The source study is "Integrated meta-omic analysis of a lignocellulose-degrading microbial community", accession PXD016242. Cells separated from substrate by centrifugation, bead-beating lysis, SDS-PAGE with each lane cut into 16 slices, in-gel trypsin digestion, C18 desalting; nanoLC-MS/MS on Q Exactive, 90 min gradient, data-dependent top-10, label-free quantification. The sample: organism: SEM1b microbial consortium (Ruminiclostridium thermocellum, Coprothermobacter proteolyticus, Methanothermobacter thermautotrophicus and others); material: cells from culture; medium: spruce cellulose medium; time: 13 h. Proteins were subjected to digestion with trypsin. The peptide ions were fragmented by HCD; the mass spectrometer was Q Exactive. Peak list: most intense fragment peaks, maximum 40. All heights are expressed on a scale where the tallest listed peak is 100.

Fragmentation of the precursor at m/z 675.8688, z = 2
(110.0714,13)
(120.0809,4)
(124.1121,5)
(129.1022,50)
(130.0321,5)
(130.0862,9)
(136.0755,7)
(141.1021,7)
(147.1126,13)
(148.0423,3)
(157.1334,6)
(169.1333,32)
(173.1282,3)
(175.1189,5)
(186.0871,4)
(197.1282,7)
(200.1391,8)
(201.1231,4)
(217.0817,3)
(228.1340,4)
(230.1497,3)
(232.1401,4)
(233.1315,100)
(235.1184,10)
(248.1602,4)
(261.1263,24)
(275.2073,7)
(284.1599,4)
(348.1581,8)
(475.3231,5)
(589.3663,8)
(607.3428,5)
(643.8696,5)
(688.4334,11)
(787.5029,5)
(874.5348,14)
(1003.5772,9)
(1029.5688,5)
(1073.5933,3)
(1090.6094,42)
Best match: M(+15.99)ISESVVNSLKK
Estimated probability: 99%
Lower-ranked matches: nothing close
Formula: C57H103N15O20S; Precursor mass error: +0.4 ppm; Share of listed intensity explained: 71%; Bonds covered: 9 of 11; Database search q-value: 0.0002; Protein match: Aminotransferase (Cthe_0580, A3DCY7); Protein positions: 1-12; Protein's organism: Acetivibrio thermocellus; Residues the ladder does not order: M1-I2, S9-L10
Ion assignments:
129.1022 y1-H2O
130.0862 y1-NH3
147.1126 y1
173.1282 int(IS-CO)
197.1282 b2-CH4SO
201.1231 int(IS)
217.0817 int(SE)
233.1315 a2
261.1263 b2
275.2073 y2
284.1599 b3-CH4SO
348.1581 b3
475.3231 y4
589.3663 y5
643.8696 precursor-CH4SO^2
688.4334 y6
787.5029 y7
874.5348 y8
1003.5772 y9
1090.6094 y10